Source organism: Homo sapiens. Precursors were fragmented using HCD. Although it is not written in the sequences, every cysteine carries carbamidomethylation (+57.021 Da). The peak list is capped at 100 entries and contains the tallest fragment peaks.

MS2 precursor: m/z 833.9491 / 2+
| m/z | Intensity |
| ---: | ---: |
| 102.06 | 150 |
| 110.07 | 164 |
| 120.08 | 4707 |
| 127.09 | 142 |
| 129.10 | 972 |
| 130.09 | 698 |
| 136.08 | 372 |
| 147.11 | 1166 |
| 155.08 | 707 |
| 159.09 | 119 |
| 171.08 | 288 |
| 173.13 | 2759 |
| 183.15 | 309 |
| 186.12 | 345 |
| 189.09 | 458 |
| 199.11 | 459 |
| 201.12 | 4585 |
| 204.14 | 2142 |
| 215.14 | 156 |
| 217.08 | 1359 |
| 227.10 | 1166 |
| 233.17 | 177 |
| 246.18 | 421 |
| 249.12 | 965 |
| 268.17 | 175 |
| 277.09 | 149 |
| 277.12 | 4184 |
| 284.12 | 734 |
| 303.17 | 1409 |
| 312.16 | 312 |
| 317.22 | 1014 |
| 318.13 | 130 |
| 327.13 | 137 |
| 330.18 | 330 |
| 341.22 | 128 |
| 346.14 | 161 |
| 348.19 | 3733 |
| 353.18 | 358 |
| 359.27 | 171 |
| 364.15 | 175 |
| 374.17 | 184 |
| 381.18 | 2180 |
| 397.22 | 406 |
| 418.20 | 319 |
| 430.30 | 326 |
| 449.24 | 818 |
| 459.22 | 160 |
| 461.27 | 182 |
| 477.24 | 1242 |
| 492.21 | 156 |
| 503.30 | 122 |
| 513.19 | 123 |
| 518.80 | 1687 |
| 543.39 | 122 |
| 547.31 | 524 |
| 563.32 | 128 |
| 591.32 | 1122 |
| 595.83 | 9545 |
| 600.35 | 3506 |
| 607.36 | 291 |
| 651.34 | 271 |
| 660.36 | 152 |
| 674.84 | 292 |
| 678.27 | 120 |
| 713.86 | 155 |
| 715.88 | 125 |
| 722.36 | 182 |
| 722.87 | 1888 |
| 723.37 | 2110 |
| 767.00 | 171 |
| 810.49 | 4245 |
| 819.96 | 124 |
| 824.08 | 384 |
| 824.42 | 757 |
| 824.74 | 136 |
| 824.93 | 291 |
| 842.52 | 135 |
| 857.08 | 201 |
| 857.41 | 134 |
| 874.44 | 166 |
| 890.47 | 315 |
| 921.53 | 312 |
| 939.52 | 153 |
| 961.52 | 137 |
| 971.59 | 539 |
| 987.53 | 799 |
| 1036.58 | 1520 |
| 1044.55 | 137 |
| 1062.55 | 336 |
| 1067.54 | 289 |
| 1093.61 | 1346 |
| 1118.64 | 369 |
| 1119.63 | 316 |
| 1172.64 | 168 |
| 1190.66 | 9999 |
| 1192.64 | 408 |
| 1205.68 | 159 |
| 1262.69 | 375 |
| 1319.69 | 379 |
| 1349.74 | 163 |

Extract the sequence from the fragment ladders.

At charge 2+, a precursor m/z of 833.9491 gives a neutral mass of 1665.884 Da.

In the y series, reading runs from the C-terminus and begins at water plus a proton (19.018):
y1 147.11: +128.09 = K
y2 204.14: +57.03 = G
y3 317.22: +113.08 = L/I
y4 503.30: +186.08 = W
y5 600.35: +97.05 = P
y7 810.49: +210.14 = maybe L/I + P; order not shown
y9 1036.58: +226.09 = maybe E + P; order not shown
y10 1093.61: +57.03 = G
y11 1190.66: +97.05 = P
y12 1319.69: +129.03 = E
Spacing between the final y ion and MH+: 347.20 = a gap of unknown composition

b ladder, read from the N-terminal end, beginning with a proton (1.007):
b2 201.12: +200.11 = maybe L/I + S, or T + V; order not shown
b3 348.19: +147.07 = F
b4 477.24: +129.05 = E
b? 857.41: +380.17 = a gap of unknown composition
b? 1067.54: +210.13 = maybe L/I + P; order not shown

What the steps support is <200.11>FEPG<226.09><210.13>PWLGK; they leave the rest open. Each L may be isoleucine.

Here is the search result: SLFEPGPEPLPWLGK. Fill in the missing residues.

Gap 200.11 -> SL (200.116)
Gap 226.09 -> PE (226.095)
Gap 210.13 -> PL (210.137)
The whole peptide comes to 1665.877 Da, against 1665.884 measured.

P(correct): 99%
Labelled peaks:
102.06  imm E
120.08  imm F
127.09  internal PG-CO
129.10  y_1-H2O
130.09  y_1-NH3
147.11  y_1
155.08  internal PG
159.09  imm W
173.13  a_2
186.12  y_2-H2O
199.11  internal EP-CO
201.12  b_2
204.14  y_2
227.10  internal EP
249.12  internal FE-CO
277.12  internal FE
284.12  internal EPG
317.22  y_3
330.18  b_3-H2O
348.19  b_3
374.17  internal FEP
381.18  internal EPGP
397.22  internal LPW
449.24  a_4
459.22  b_4-H2O
477.24  b_4
503.30  y_4
518.80  y_9^2+
547.31  y_10^2+
591.32  internal PGPEPL
595.83  y_11^2+
600.35  y_5
607.36  internal PLPWL
660.36  y_12^2+
810.49  y_7
857.41  b_8
921.53  y_8-H2O
1036.58  y_9
1067.54  b_10
1093.61  y_10
1172.64  y_11-H2O
1190.66  y_11
1319.69  y_12